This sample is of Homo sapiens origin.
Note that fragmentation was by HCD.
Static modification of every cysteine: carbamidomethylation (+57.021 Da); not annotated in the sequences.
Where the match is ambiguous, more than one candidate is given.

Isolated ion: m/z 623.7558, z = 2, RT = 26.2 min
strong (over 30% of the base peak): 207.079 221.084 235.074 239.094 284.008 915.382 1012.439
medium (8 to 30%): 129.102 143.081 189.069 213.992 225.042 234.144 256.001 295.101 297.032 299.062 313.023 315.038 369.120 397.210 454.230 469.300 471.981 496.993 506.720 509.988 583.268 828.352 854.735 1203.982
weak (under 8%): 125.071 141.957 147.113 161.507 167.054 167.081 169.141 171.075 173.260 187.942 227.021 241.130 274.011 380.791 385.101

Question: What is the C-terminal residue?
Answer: The residue is lysine (K).

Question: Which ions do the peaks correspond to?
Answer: 147.113 y1 | 234.144 y2 | 397.210 y3 | 454.230 y4 | 583.268 y5 | 828.352 y7 | 915.382 y8 | 1012.439 y9 | 506.720 y9++ | 235.074 b2 | 129.102 y1-H2O | 171.075 b2-CH4SO | 207.079 a2

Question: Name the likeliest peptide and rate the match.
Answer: M[Oxidation]SPSNMEGYSK
Assignment confidence: 0.99
Other candidates: none in contention

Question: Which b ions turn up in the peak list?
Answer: b2.

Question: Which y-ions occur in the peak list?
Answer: y1, y2, y3, y4, y5, y7, y8 and y9.